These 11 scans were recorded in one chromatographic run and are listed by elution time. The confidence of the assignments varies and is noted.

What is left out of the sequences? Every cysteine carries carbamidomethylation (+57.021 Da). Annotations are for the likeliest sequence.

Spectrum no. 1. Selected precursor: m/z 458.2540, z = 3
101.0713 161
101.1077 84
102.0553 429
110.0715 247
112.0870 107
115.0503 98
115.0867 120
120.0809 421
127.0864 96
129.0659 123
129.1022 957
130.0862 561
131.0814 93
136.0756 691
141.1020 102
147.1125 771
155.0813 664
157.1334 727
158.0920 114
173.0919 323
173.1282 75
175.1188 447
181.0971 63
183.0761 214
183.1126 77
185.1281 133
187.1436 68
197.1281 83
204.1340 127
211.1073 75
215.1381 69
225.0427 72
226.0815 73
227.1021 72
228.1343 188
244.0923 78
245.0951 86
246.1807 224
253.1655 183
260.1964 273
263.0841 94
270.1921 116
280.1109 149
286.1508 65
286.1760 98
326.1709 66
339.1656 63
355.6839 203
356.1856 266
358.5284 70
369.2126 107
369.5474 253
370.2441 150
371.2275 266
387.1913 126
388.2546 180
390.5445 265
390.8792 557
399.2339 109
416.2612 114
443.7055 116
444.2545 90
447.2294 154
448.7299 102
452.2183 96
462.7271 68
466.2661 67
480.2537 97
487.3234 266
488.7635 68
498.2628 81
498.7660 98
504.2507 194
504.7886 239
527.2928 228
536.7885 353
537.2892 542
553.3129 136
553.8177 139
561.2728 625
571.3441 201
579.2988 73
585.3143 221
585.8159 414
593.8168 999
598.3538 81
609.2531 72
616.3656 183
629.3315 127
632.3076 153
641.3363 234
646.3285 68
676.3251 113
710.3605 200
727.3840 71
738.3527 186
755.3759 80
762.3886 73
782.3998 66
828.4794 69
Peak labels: [(147.1125, "y1 +K"), (260.1964, "y2 +L"), (388.2546, "y3 +Q"), (487.3234, "y4 +V"), (616.3656, "y5 +E"), (629.3315, "y10++"), (270.1921, "b2 +IR"), (399.2339, "b3 +E"), (527.2928, "b4 +Q"), (641.3363, "b5 +N"), (755.3759, "b6 +N"), (129.1022, "y1-H2O"), (130.0862, "y1-NH3"), (370.2441, "y3-H2O"), (371.2275, "y3-NH3"), (598.3538, "y5-H2O"), (253.1655, "b2-NH3"), (127.0864, "b2-NH3++"), (738.3527, "b6-NH3"), (727.3840, "a6"), (101.0713, "immonium Q"), (101.1077, "immonium K"), (102.0553, "immonium E"), (112.0870, "immonium R-NH3")]
Proposed peptide: IREQNNEVQLK with an M+2 precursor, high
Formula: C57H99N19O20 | Protein's organism: Sparus aurata | Observed mass: 1371.740 Da (M+2 peak)

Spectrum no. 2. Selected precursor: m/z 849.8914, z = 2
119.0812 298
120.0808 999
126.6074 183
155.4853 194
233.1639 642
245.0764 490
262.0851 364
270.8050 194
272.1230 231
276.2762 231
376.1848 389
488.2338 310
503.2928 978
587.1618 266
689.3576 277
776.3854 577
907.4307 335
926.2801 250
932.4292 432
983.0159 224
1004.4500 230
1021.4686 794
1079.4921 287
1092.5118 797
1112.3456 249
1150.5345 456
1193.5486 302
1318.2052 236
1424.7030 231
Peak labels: [(503.2928, "y4"), (689.3576, "y6 +AD"), (776.3854, "y7 +S"), (907.4307, "y8 +M"), (1021.4686, "y9 +N"), (1092.5118, "y10 +A"), (1193.5486, "y11 +T"), (376.1848, "b3 +FLD"), (1004.4500, "y9-NH3"), (233.1639, "a2"), (245.0764, "internal-DE"), (120.0808, "immonium F")]
Proposed peptide: FLDETANMSADERAK with an M+1 precursor, high
Formula: C70H112N20O27S | Protein's organism: Sparus aurata | Observed mass: 1697.768 Da (M+1 peak)

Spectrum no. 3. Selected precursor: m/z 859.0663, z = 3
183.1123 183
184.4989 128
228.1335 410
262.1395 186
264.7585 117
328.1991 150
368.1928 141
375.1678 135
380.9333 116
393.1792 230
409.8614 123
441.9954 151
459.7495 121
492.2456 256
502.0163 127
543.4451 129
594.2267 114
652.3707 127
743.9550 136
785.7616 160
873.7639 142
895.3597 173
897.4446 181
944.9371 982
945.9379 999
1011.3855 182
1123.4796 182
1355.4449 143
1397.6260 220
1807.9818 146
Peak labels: [(262.1395, "y2 +DK"), (393.1792, "y3 +M"), (492.2456, "y4 +V"), (895.3597, "y8"), (1123.4796, "y10 +LD"), (944.9371, "y17++"), (228.1335, "b3 +GVA"), (375.1678, "y3-H2O")]
Proposed peptide: GVAANTGDPPVRNAMLDCAGDVMDK with an M+1 precursor, fairly high
Formula: C104H172N32O38S3 | Protein's organism: Sparus aurata | Observed mass: 2574.177 Da (M+1 peak)

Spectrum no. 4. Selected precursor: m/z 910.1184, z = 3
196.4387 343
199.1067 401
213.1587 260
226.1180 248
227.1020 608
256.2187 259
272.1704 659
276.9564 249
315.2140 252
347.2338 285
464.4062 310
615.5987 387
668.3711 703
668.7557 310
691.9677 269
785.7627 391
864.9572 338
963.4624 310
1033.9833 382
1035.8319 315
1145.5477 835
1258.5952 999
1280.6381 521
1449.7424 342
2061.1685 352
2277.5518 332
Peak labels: [(272.1704, "y2 +PR"), (668.3711, "y6"), (1145.5477, "y22++"), (1258.5952, "y24++ +PE"), (213.1587, "b2 +IV")]
Proposed peptide: IVPEPQAAPEPEPAPESDALPVAEPR, carrying a sodium ion in place of a proton (+21.982 Da) at an undetermined site, low
Observed mass: 2727.333 Da

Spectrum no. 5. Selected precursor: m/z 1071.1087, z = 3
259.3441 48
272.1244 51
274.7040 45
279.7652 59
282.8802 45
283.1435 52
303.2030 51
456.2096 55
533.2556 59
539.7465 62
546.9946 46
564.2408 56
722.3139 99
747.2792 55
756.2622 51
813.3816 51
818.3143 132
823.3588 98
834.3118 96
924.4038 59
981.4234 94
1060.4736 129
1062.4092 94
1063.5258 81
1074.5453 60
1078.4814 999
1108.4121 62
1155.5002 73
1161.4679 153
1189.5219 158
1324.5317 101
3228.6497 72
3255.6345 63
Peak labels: [(564.2408, "y4"), (722.3139, "y6 +GT"), (823.3588, "y7 +T"), (924.4038, "y8 +T"), (981.4234, "y9 +G"), (1078.4814, "y10 +P"), (539.7465, "y10++"), (272.1244, "b3 +PSS"), (456.2096, "b5 +PS"), (747.2792, "b7 +CM"), (818.3143, "b8 +A"), (1062.4092, "b10 +PM[Oxidation]"), (1161.4679, "b11 +V"), (1324.5317, "b12 +Y"), (1060.4736, "y10-H2O"), (1189.5219, "y11-NH3")]
Proposed peptide: PSSPSCMAPM[Oxidation]VYFDCSTAQPGTTGTECQK, fairly high or PSSPSCMAP[Oxidation]MVYFDCSTAQPGTTGTECQK, very low
These differ only in where the modification sits.
Formula: C131H203N35O49S5 | Protein's organism: Sparus aurata | Observed mass: 3210.304 Da

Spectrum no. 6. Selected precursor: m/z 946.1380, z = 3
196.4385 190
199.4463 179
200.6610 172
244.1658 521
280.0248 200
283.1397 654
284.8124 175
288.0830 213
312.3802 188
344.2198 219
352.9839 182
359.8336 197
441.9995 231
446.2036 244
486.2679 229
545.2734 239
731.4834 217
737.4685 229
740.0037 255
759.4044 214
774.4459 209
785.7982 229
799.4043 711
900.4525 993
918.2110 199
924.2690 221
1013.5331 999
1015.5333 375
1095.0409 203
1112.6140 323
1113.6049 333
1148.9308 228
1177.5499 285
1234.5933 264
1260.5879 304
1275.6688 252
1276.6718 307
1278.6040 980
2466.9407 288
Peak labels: [(244.1658, "y2 +PK"), (486.2679, "y5 +GGQ"), (799.4043, "y8 +GQQ"), (900.4525, "y9 +T"), (1013.5331, "y10 +L"), (1112.6140, "y11 +V"), (1275.6688, "y12 +Y"), (1095.0409, "y21++"), (288.0830, "b3 +DGD"), (1177.5499, "b11"), (1278.6040, "b12 +T"), (1260.5879, "b12-H2O"), (283.1397, "internal-PGQ"), (446.2036, "internal-PGQY"), (545.2734, "internal-PGQYV"), (1276.6718, "y12 M+1")]
Proposed peptide: DGDFLVRESGTTPGQYVLTGQQGGQPK with an M+1 precursor, fairly high
Formula: C122H191N35O43 | Protein's organism: Sparus aurata | Observed mass: 2835.392 Da (M+1 peak)

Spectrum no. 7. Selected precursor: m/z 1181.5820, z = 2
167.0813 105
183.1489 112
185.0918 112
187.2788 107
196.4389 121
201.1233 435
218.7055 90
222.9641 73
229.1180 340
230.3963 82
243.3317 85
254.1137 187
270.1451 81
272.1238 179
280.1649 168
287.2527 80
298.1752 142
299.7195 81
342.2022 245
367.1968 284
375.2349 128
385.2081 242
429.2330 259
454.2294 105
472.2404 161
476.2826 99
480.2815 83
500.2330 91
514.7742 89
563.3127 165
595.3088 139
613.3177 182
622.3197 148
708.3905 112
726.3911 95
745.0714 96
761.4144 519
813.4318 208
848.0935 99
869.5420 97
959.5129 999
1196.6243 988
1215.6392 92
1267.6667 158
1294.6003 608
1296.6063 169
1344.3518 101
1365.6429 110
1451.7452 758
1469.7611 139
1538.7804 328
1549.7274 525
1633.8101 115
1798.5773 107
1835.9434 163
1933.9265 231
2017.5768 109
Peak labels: [(375.2349, "y3 +LSR"), (476.2826, "y4 +T"), (563.3127, "y5 +S"), (761.4144, "y7 +PT"), (959.5129, "y9 +PT"), (1294.6003, "y12 +PAS[Phospho]"), (1365.6429, "y13 +A"), (1549.7274, "y15 +PS"), (1933.9265, "y19"), (229.1180, "b2 +DI"), (342.2022, "b3 +I"), (429.2330, "b4 +S"), (613.3177, "b6 +PS"), (813.4318, "b8 +LS"), (1196.6243, "y12-H3PO4"), (1267.6667, "y13-H3PO4"), (1451.7452, "y15-H3PO4"), (1538.7804, "y16-H3PO4"), (1835.9434, "y19-H3PO4"), (595.3088, "b6-H2O"), (708.3905, "b7-H2O"), (201.1233, "a2"), (167.0813, "internal-SP-H2O"), (185.0918, "internal-SP"), (254.1137, "internal-SPS-H2O"), (272.1238, "internal-SPS"), (280.1649, "internal-ISP-H2O"), (298.1752, "internal-ISP"), (385.2081, "internal-ISPS")]
Proposed peptide: DIISPSLSPSAPAS[Phospho]PTPTSTLSR, high
Formula: C98H165N26O39P | Protein's organism: Sparus aurata | Observed mass: 2361.149 Da

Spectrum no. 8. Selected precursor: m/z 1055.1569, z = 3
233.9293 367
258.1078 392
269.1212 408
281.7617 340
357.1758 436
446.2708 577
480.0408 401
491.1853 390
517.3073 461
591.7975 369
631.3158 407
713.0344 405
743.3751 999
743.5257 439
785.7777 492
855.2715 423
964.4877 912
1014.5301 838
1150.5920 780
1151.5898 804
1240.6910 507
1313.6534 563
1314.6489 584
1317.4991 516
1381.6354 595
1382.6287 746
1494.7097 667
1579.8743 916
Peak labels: [(446.2708, "y4"), (517.3073, "y5 +A"), (964.4877, "y9"), (1150.5920, "y11 +SV"), (1313.6534, "y12 +Y"), (1381.6354, "y27++"), (631.3158, "y6-NH3"), (1317.4991, "b14-H2O"), (1151.5898, "y11 M+1"), (1314.6489, "y12 M+1")]
Proposed peptide: QAAEESESGNSASSALLSEYSVTNTMATGLR with an M+2 precursor, low
Observed mass: 3162.449 Da (M+2 peak)

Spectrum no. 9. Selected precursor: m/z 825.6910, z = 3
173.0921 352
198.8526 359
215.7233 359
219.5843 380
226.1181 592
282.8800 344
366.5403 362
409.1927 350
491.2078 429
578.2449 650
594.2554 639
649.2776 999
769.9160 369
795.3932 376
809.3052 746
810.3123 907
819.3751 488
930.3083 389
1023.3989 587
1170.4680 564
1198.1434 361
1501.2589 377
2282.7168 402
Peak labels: [(491.2078, "y5"), (578.2449, "y6 +S"), (649.2776, "y7 +A"), (809.3052, "y8 +C"), (1023.3989, "y10 +DV"), (1170.4680, "y11 +F"), (594.2554, "internal-PYFAD")]
Proposed peptide: LNPQPYFADCVFDVCASN[Deamidated]GDGK, medium
Observed mass: 2474.051 Da

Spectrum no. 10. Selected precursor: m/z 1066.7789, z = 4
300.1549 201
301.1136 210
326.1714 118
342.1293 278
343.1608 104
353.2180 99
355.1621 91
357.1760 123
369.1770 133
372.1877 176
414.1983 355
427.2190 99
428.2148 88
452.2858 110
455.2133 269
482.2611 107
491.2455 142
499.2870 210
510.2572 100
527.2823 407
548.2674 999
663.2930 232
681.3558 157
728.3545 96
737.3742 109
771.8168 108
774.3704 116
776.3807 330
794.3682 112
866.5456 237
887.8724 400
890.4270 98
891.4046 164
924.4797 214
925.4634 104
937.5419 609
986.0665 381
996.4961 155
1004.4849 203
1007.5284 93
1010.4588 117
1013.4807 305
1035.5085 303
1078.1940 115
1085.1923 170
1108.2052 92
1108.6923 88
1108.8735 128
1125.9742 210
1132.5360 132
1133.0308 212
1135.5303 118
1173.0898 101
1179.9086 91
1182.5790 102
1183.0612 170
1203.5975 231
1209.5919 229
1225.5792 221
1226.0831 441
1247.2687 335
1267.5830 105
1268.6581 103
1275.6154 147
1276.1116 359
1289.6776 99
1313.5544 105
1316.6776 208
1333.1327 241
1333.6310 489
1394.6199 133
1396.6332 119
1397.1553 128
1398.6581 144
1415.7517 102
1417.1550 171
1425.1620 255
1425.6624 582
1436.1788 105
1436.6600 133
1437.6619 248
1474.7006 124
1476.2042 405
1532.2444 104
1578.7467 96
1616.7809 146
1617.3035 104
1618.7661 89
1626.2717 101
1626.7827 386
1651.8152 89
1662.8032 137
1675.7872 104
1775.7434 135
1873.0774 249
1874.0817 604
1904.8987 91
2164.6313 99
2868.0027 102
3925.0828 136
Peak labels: no ion series assigned
Proposed peptide: no reliable match
Observed mass: 4263.086 Da

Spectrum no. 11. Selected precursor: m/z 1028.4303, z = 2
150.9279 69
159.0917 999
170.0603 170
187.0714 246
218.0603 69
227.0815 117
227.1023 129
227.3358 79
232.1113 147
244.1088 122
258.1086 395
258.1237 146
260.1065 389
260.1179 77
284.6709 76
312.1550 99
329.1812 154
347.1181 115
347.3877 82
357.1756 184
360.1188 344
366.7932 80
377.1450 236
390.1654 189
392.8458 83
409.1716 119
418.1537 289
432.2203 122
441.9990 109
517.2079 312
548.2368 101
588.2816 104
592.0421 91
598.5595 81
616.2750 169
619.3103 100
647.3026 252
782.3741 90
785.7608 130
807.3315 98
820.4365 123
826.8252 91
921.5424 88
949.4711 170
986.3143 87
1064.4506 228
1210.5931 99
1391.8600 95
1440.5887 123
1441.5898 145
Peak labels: [(377.1450, "y3 +WGD"), (1440.5887, "y12"), (187.0714, "b2 +GE"), (258.1086, "b3 +A"), (357.1756, "b4 +V"), (517.2079, "b5 +C"), (616.2750, "b6 +V"), (329.1812, "a4"), (588.2816, "a6"), (390.1654, "internal-PEY"), (418.1537, "internal-CWA"), (548.2368, "internal-PEYTG"), (647.3026, "internal-PEYTGV"), (159.0917, "immonium W"), (1441.5898, "y12 M+1")]
Proposed peptide: GEAVCVPEYTGVCWAWGD, medium
Observed mass: 2054.846 Da

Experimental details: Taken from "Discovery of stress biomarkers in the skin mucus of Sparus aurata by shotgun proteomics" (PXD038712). The sample derives from Sparus aurata. Conditions of this sample: material: skin mucus; treatment: hypoxia. The proteins had been digested by trypsin. Measured on Q Exactive.